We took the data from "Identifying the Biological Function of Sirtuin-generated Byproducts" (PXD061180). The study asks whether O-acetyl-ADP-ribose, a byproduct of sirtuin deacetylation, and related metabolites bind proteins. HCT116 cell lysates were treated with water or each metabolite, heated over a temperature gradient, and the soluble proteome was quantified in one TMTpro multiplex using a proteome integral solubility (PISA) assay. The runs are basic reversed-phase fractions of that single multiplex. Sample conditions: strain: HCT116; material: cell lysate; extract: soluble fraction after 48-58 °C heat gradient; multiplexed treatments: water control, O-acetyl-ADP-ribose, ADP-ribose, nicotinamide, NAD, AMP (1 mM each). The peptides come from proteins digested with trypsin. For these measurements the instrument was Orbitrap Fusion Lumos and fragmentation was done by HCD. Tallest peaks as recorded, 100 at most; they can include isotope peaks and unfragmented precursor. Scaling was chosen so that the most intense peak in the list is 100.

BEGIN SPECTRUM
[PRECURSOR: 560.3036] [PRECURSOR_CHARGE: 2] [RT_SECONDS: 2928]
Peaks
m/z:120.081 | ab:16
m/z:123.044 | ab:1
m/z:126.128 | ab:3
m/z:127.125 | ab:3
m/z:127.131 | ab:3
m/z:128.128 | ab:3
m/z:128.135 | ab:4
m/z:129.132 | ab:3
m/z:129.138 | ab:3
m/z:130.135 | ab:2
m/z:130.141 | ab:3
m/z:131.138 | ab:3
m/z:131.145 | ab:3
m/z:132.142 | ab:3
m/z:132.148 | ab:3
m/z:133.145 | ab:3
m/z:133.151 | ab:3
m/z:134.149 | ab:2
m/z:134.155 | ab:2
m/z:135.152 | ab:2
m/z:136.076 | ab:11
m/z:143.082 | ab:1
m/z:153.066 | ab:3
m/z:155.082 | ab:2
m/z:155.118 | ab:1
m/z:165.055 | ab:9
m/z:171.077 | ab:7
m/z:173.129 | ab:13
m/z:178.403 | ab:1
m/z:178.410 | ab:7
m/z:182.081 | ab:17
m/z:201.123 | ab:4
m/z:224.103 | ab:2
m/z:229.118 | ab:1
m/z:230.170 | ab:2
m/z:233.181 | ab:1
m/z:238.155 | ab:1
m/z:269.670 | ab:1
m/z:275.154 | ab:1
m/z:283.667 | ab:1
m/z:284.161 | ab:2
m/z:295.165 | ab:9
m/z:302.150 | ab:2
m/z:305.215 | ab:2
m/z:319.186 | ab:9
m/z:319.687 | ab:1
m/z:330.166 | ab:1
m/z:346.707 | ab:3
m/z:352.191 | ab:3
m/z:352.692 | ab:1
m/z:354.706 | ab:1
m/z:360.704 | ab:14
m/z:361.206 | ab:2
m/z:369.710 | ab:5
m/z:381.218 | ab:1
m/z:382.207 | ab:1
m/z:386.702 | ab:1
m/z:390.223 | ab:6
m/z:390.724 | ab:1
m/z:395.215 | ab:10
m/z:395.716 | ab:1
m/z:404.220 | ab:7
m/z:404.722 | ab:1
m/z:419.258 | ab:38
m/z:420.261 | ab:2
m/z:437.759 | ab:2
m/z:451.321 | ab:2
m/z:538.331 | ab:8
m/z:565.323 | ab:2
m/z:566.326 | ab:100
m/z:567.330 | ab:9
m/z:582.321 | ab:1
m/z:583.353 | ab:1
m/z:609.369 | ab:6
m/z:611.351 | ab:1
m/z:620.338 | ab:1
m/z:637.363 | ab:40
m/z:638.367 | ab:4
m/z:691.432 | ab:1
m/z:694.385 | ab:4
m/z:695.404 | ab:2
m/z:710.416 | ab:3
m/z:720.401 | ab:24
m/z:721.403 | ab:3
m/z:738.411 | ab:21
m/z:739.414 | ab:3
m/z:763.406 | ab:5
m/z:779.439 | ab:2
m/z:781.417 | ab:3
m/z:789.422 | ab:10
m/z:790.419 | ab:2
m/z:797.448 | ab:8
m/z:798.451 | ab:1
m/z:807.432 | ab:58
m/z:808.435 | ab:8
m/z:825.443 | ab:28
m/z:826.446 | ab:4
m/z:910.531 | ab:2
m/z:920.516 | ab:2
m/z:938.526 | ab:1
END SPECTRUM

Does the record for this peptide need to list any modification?
The answer is yes: a TMTpro tag on the N-terminus.

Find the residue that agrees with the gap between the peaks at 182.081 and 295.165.
gap=113.084; residue=leucine or isoleucine (L/I); residue mass=113.084

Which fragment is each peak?
120.08 imm F, 126.13 tag reporter, 127.13 tag reporter, 127.13 tag reporter, 128.13 tag reporter, 128.14 tag reporter, 129.13 tag reporter, 129.14 tag reporter, 130.14 tag reporter, 130.14 tag reporter, 131.14 tag reporter, 131.15 tag reporter, 132.14 tag reporter, 132.15 tag reporter, 133.15 tag reporter, 133.15 tag reporter, 134.15 tag reporter, 134.16 tag reporter, 135.15 tag reporter, 136.08 imm Y, 173.13 SL-CO internal, 182.08 y1, 201.12 SL internal, 295.17 y2, 305.22 whole tag, 419.26 b1, 420.26 b1 13C, 538.33 a2, 566.33 b2, 567.33 b2 13C, 609.37 a3, 620.34 b3-NH3, 637.36 b3, 638.37 b3 13C, 710.42 a4, 720.40 b4-H2O, 721.40 b4-H2O 13C, 738.41 b4, 739.41 b4 13C, 797.45 a5, 798.45 a5 13C, 807.43 b5-H2O, 808.44 b5-H2O 13C, 825.44 b5, 826.45 b5 13C, 910.53 a6, 920.52 b6-H2O, 938.53 b6

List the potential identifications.
(tmtpro)-NFATSLY (0.99)

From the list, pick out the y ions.
y1 and y2.

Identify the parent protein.
Annexin A5 (ANXA5, P08758), residues 291 to 297.